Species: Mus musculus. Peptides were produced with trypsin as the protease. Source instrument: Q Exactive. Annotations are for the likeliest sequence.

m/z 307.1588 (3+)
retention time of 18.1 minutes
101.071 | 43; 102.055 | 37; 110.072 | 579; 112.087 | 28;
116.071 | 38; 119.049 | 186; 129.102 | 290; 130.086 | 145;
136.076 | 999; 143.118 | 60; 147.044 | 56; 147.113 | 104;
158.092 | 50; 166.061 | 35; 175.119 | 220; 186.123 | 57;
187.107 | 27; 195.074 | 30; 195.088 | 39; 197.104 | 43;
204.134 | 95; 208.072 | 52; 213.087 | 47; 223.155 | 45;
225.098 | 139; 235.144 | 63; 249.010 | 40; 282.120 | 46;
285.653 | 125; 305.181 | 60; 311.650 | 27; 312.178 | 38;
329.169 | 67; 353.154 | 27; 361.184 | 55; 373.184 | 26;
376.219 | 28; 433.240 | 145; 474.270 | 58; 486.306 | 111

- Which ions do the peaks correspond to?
  y1 +K: 147.113
y2 +G: 204.134
y3 +T: 305.181
y4 +A: 376.219
y5 +G: 433.240
y6 2+ +H: 285.653
y7 2+ +S: 329.169
y1-H2O: 129.102
y1-NH3: 130.086
y2-H2O: 186.123
y2-NH3: 187.107
a2: 235.144
int HG: 195.088
int SH-CO: 197.104
int SH: 225.098
int SHG: 282.120
int SHGA: 353.154
immonium H: 110.072
immonium Y: 136.076

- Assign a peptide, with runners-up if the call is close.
  YVSHGATGK
Match confidence: 99%

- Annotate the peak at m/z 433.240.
  The ion observed at m/z 433.240 is y5. It represents the last 5 residues (GATGK), charge 1+.